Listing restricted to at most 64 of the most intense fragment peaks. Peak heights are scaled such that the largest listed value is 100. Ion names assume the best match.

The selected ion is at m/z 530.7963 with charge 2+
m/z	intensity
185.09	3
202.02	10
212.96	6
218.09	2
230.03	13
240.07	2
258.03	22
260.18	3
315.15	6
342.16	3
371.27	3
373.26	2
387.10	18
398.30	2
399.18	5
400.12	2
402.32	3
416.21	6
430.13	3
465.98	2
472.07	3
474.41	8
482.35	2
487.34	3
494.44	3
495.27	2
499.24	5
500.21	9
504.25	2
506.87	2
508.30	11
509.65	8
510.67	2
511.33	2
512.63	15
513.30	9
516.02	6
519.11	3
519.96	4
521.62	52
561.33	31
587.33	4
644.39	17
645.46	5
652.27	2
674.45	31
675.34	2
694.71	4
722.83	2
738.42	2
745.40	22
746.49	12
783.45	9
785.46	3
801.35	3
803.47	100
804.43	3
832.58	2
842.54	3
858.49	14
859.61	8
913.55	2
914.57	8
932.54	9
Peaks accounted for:
230.03 a2
240.07 b2-H2O
258.03 b2
260.18 y2
373.26 y3
387.10 b3
402.32 y7++
474.41 y4
500.21 b4
521.62 p-H2O++
561.33 y5
587.33 b5
674.45 y6
675.34 y6 M+1
783.45 b7-H2O
785.46 y7-H2O
801.35 b7
803.47 y7
804.43 y7 M+1
932.54 y8
Assignment: [Carbamidomethyl]-AEEISTLIK
Estimated confidence: 55%
Other candidates: AE[Carbamidomethyl]EISTLIK 10%
Observed mass: 1059.578 Da

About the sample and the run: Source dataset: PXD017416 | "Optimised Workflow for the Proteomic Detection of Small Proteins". The sample was prepared from Bacillus subtilis subsp. subtilis str. 168. Experimental condition: strain: 168 trp+; material: cells; extract: Lys-C digest; method: LTQ Orbitrap Elite, CID. For these spectra the fragmentation method was CID. Fragment m/z values are accurate only to about 0.5.